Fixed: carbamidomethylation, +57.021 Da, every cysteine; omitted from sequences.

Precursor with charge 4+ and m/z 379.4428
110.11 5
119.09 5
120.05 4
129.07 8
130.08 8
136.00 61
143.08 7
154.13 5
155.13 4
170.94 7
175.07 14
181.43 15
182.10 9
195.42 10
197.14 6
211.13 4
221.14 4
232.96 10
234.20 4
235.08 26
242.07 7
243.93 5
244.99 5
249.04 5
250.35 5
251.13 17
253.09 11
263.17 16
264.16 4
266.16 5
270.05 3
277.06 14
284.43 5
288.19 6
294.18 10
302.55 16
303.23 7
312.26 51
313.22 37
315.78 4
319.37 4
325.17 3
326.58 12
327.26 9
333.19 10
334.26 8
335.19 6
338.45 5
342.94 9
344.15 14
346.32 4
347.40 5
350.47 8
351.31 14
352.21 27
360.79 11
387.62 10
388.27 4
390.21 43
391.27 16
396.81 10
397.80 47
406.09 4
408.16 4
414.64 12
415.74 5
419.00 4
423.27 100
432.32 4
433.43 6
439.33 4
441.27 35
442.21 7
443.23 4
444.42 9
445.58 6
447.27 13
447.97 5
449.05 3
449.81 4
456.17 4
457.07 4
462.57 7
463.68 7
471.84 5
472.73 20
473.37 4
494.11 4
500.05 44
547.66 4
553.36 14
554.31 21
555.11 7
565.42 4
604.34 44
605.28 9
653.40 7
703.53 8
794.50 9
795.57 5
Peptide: QAAHYVAAVYEHR
Probability: 99%
Modifications: none; Formula: C68H99N21O19; Calculated monoisotopic mass: 1513.7426 Da; Precursor error: -0.3 ppm; Share of listed intensity explained: 46%; Bonds covered: 9 of 12; Precursor neutral mass: 1513.742 Da; Order not fixed by the main ion series: Q1-H4
What each peak is: y7²⁺ (423.27), Y immonium (136.00), y2 (312.26), b8-H2O²⁺ (397.80), y4 (604.34), b4-H2O (390.21), y3 (441.27), y5²⁺ (352.21), y9²⁺ or b5-NH3 (554.31), y8²⁺ (472.73), y1 (175.07), b5-H2O (553.36), b3-H2O or y6-H2O³⁺ (253.09), y6²⁺ (387.62), y2-H2O (294.18), b2-H2O (182.10), y4 13C (605.28), y5 (703.53), y3 13C (442.21), H immonium (110.11), b4 (408.16)

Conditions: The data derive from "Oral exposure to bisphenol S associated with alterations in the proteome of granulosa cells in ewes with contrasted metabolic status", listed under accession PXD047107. Taxon: Ovis aries. Sample details: strain: Ile-de-France; material: granulosa cells from preovulatory follicles; fraction: gel band 1. Cleaved with trypsin. What were the spectra measured on? LTQ Orbitrap Velos. Expect fragment mass errors of up to 0.5 m/z.